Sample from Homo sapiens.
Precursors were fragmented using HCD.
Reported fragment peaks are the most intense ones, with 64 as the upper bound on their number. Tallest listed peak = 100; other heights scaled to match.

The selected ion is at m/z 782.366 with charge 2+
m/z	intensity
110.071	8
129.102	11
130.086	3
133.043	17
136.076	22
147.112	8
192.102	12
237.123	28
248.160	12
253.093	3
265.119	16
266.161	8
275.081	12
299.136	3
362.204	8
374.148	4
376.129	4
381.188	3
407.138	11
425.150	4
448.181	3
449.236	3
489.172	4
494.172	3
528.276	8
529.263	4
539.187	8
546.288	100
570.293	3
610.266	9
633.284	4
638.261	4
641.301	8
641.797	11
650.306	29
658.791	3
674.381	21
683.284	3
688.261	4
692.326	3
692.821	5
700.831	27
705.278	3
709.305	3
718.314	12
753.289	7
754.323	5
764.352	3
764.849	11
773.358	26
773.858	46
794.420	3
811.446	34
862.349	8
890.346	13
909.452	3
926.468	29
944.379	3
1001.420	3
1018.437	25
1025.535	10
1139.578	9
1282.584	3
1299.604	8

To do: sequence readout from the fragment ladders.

Charge 2+ and m/z 782.366 put the neutral mass of the precursor at 1562.717 Da.

From a start of water plus a proton (19.018), the y ions read from the C-terminal end:
y1 147.112: +128.094 = K
y2 248.160: +101.048 = T
y3 362.204: +114.044 = N
y4 449.236: +87.032 = S
y5 546.288: +97.052 = P
y6 674.381: +128.093 = K
y7 811.446: +137.065 = H
y8 926.468: +115.022 = a gap consistent with D
y9 1025.535: +99.067 = V
y10 1139.578: +114.043 = N
y11 1299.604: +160.026 = C(+57.02)
Remaining mass between the last y ion and MH+: 264.12 = a gap that could be T + Y

Here is the b series, read from the N-terminus and starting from a proton (1.007):
b2 265.119: +264.112 = a gap that could be T + Y
b3 425.150: +160.031 = C(+57.02)
b4 539.187: +114.037 = N
b5 638.261: +99.074 = V
b6 753.289: +115.028 = a gap consistent with D
b7 890.346: +137.057 = H
b8 1018.437: +128.091 = K

So far the sequence reads [264.112 Da]C[+57.0215]NV[115.028 Da]HKPSNTK, with masses in place of the unread parts.

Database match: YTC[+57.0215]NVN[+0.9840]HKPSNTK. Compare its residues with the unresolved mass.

264.112: YT, 264.111 by calculation
115.028: N[+0.9840], 115.027 by calculation
Its calculated mass is 1562.715 Da, and the precursor gives 1562.717.

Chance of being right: 99%
Annotated peaks: 110.071 (Imm-H), 129.102 (y(1)-H2O), 130.086 (y(1)-NH3), 133.043 (Imm-C(cam)), 136.076 (Imm-Y), 147.112 (y(1)), 237.123 (a(2)), 248.160 (y(2)), 253.093 (int(N[+0.9840]H)), 265.119 (b(2)), 266.161 (int(HK)), 275.081 (int(C[+57.0215]N)), 299.136 (int(PSN)), 362.204 (y(3)), 374.148 (int(C[+57.0215]NV)), 376.129 (int(TC[+57.0215]N)), 381.188 (int(N[+0.9840]HK)), 407.138 (b(3)-H2O), 425.150 (b(3)), 449.236 (y(4)), 528.276 (y(5)-H2O), 529.263 (y(5)-NH3), 539.187 (b(4)), 546.288 (y(5)), 570.293 (y(10)++), 610.266 (a(5)), 638.261 (b(5)), 641.301 (y(11)-H2O++), 641.797 (y(11)-NH3++), 650.306 (y(11)++), 658.791 (b(11)++), 674.381 (y(6)), 692.326 (y(12)-NH3++), 700.831 (y(12)++), 709.305 (b(12)++), 753.289 (b(6)), 773.358 (precursor-H2O++), 773.858 (precursor-NH3++), 794.420 (y(7)-NH3), 811.446 (y(7)), 862.349 (a(7)), 890.346 (b(7)), 909.452 (y(8)-NH3), 926.468 (y(8)), 1001.420 (b(8)-NH3), 1018.437 (b(8)), 1025.535 (y(9)), 1139.578 (y(10)), 1282.584 (y(11)-NH3), 1299.604 (y(11))